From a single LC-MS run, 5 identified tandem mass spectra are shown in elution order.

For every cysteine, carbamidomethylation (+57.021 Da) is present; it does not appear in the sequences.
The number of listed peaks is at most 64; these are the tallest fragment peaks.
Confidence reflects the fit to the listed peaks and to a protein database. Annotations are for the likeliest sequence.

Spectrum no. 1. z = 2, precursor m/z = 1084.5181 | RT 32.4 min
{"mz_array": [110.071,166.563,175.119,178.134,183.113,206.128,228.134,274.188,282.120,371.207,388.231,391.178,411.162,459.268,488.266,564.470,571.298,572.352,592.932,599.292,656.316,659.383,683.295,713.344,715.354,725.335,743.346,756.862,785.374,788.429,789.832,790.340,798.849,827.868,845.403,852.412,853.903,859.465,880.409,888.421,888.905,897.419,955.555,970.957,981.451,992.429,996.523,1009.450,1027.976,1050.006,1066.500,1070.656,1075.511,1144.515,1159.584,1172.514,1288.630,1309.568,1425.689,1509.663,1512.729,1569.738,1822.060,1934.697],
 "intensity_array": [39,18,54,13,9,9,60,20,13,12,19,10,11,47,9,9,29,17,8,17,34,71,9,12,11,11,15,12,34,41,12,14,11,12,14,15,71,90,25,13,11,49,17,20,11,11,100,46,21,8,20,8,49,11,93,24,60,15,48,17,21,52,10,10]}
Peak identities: {"imm H": 110.071, "y1": 175.119, "b2": 228.134, "y2": 274.188, "internal SHG": 282.120, "y3-NH3": 371.207, "y3": 388.231, "internal GSHE": 411.162, "y4": 459.268, "y10-H2O²⁺": 571.298, "y5": 572.352, "b5": 599.292, "b6": 656.316, "y6": 659.383, "y12²⁺": 713.344, "a7": 715.354, "b7-H2O": 725.335, "b7": 743.346, "y13²⁺": 756.862, "y14²⁺": 785.374, "y7": 788.429, "b14-H2O²⁺": 789.832, "b14-NH3²⁺": 790.340, "b14²⁺": 798.849, "a8": 852.412, "y15²⁺": 853.903, "y8": 859.465, "b8": 880.409, "y16-H2O²⁺": 888.421, "y16-NH3²⁺": 888.905, "y16²⁺": 897.419, "y17²⁺": 970.957, "a9": 981.451, "b9-NH3": 992.429, "y9": 996.523, "b9": 1009.450, "y18²⁺": 1027.976, "parent-H2O²⁺": 1075.511, "a10": 1144.515, "y10": 1159.584, "b10": 1172.514, "y11": 1288.630, "b11": 1309.568, "y12": 1425.689, "b13": 1509.663, "y13": 1512.729, "y14": 1569.738}
Candidate peptides:
#1 LNFSHGSHEYHAESIANVR: 0.99
Precursor error: +1.0 ppm

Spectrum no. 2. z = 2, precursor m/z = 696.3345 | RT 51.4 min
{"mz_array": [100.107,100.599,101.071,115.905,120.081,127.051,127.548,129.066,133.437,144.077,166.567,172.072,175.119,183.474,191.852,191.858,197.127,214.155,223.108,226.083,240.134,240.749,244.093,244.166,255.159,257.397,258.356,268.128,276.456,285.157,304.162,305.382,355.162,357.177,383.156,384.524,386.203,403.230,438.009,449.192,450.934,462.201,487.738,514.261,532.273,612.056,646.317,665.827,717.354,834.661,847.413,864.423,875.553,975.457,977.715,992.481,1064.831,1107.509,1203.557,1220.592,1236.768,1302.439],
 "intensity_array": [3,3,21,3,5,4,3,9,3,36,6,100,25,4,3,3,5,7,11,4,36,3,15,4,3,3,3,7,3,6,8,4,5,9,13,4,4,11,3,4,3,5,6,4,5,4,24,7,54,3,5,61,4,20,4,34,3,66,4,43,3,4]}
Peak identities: {"imm Q": 101.071, "imm F": 120.081, "a1": 144.077, "b1": 172.072, "y1": 175.119, "internal DQ": 244.093, "b2-NH3": 268.128, "b2": 285.157, "y2": 304.162, "internal IDQ": 357.177, "b3-NH3": 383.156, "y3-NH3": 386.203, "y3": 403.230, "internal DQFA": 462.201, "y8-H2O²⁺": 487.738, "y4-H2O": 514.261, "y4": 532.273, "y5": 646.317, "y6": 717.354, "y7": 864.423, "y8-NH3": 975.457, "y8": 992.481, "y9": 1107.509, "y10-NH3": 1203.557, "y10": 1220.592}
Candidate peptides:
#1 [Carbamyl]-QIDQFANEVER: 0.99
Precursor error: +4.8 ppm

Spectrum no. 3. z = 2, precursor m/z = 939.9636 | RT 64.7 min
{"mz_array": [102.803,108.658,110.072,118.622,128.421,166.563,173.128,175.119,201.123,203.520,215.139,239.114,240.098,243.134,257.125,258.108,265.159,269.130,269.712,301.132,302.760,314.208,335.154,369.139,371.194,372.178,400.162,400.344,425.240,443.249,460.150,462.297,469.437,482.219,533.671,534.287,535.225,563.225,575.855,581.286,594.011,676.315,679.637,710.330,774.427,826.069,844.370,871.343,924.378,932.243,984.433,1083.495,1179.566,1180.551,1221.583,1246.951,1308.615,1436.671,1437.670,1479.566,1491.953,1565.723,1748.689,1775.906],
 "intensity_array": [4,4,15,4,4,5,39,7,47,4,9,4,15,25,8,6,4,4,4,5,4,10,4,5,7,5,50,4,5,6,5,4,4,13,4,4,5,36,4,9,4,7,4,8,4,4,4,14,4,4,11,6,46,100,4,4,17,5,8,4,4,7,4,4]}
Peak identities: {"a2": 173.128, "y1": 175.119, "b2": 201.123, "b3": 314.208, "y2": 335.154, "internal IEQ": 371.194, "b4-H2O": 425.240, "b4": 443.249, "y3": 482.219, "y4": 581.286, "y5": 710.330, "y9": 1179.566, "y10": 1308.615, "y11": 1436.671, "y11+i": 1437.670, "y12": 1565.723}
Candidate peptides:
#1 TVIEQQ[Deamidated]PVLCEVFCR: 0.98
Precursor error: +5.9 ppm

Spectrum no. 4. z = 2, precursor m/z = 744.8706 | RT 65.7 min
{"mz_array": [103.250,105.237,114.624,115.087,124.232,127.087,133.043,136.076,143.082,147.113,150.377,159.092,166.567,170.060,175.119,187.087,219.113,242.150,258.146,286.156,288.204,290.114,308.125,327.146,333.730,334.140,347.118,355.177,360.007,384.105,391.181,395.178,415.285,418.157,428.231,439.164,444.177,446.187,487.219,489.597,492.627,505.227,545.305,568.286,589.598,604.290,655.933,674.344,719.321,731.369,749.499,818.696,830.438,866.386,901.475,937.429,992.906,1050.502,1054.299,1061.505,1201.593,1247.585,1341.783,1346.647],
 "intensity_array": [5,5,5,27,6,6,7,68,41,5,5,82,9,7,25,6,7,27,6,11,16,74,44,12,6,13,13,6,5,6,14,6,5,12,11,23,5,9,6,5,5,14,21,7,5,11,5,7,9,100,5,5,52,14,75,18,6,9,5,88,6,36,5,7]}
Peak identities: {"a1": 115.087, "imm C(cam)": 133.043, "b1": 143.082, "imm W": 159.092, "y1": 175.119, "b2": 242.150, "internal VW": 286.156, "y2": 288.204, "internal WC": 347.118, "internal WCA": 418.157, "b3": 428.231, "internal VWC": 446.187, "y4": 545.305, "y5": 674.344, "y6": 731.369, "y7": 830.438, "y8": 901.475, "y9": 1061.505, "y10": 1247.585, "y11": 1346.647}
Candidate peptides:
#1 [Carbamyl]-VVWCAVGEQELR: 0.99
Precursor error: +5.1 ppm

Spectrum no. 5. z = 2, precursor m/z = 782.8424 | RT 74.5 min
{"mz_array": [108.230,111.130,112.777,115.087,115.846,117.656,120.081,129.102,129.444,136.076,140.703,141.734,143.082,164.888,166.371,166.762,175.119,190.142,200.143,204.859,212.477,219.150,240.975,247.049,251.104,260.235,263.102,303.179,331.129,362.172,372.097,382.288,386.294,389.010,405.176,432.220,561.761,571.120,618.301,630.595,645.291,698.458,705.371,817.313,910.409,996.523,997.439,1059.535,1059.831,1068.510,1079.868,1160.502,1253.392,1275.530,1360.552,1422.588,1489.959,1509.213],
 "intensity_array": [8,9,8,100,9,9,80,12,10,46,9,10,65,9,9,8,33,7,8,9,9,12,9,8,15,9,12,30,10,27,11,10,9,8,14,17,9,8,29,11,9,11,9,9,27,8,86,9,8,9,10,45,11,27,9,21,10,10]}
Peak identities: {"a1": 115.087, "imm F": 120.081, "imm Y": 136.076, "b1": 143.082, "y1": 175.119, "internal YS": 251.104, "internal FD": 263.102, "y3": 303.179, "b3": 405.176, "y4": 432.220, "y5": 618.301, "y7": 910.409, "y8": 997.439, "y9": 1160.502, "y10": 1275.530, "y11": 1422.588}
Candidate peptides:
#1 [Carbamyl]-VFDYSEYWEGAR: 0.99
Precursor error: +4.6 ppm

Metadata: Sample from Homo sapiens. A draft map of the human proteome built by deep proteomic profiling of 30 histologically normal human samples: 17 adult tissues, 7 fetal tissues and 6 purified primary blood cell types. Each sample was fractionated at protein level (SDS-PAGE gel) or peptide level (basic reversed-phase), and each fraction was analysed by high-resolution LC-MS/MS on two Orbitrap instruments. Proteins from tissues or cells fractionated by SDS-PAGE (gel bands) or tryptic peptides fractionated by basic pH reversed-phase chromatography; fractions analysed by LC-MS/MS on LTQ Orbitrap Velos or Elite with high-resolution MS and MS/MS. Experimental condition: clinical group: histologically normal; time: adult; material: kidney; extract: basic reversed-phase peptide fractionation; method: basic reversed-phase fractionation, LTQ Orbitrap Velos; fraction: 12. Proteolysis was carried out with trypsin. Peptide fragmentation: HCD.